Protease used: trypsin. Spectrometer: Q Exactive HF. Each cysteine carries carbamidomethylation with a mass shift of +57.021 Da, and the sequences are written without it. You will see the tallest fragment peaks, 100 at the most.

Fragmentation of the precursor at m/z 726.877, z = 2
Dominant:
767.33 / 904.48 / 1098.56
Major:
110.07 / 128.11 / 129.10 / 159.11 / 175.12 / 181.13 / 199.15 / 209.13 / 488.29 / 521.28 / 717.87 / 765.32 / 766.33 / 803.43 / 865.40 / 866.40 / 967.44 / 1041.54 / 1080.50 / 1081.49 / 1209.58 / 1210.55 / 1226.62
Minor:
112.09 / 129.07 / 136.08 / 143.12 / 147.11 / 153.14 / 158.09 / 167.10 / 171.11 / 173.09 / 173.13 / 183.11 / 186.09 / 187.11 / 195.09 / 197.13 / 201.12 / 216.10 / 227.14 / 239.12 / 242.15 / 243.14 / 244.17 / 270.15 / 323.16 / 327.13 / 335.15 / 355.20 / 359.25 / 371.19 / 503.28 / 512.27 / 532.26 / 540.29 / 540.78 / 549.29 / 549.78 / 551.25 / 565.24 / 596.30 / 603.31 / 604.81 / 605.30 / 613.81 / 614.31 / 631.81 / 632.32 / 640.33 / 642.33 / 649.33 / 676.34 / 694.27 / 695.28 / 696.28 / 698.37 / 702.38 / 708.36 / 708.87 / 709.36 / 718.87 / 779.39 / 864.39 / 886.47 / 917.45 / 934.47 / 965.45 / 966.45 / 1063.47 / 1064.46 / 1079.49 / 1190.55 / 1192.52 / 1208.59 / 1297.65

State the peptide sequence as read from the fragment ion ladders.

The precursor is at m/z 726.877, its charge is 2+, and its neutral mass is 1451.739 Da.

y fragments, read from the C-terminus, starting with one water and one proton (19.018):
y1 175.12: +156.10 = R
y? 488.29: +313.17 = residues not identified by this step
y? 603.31: +115.02 = D
y? 702.38: +99.07 = V
y? 803.43: +101.05 = T
y? 904.48: +101.05 = T
y? 1041.54: +137.06 = H
y? 1098.56: +57.02 = G
y? 1226.62: +128.06 = Q
y? 1297.65: +71.03 = A
What is left from the last y ion to MH+: 155.10 = L/I with the terminal +42.01

With a proton (1.007) as the starting point, the b ladder from the N-terminus reads:
b? 227.14: +226.13 = residues not identified by this step
b? 355.20: +128.06 = Q
b? 549.29: +194.09 = tentatively G + H, or P + P, order unknown

From these steps alone: (+42.01)-LAQGHTTVD<313.17>R. Each L may be isoleucine.

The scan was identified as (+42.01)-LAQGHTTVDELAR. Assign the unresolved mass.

313.17 Da is ELA, whose residues add up to 313.164.
Calculated mass 1451.737 Da; observed 1451.739 Da.

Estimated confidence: fairly confident
Ions assigned:
110.07,imm(H)
112.09,imm(R-NH3)
128.11,a1+
158.09,y1-NH3+
167.10,internal GH-CO
173.13,internal TV-CO
175.12,y1+
183.11,internal TV-H2O
186.09,internal QG
195.09,internal GH
199.15,a2+
201.12,internal TV
209.13,b2-H2O+
227.14,b2+
239.12,internal HT
243.14,internal EL
355.20,b3+
488.29,y4+
512.27,y9-H2O++
521.28,y9++
540.78,y10-H2O++
549.29,b5+
549.78,y10++
603.31,y5+
604.81,y11-H2O++
605.30,y11-NH3++
613.81,y11++
614.31,y11++ M+1
632.32,b6-H2O+
640.33,y12-H2O++
649.33,y12++
702.38,y6+
717.87,parent-H2O++
803.43,y7+
886.47,y8-H2O+
904.48,y8+
1041.54,y9+
1098.56,y10+
1209.58,y11-NH3+
1226.62,y11+
1297.65,y12+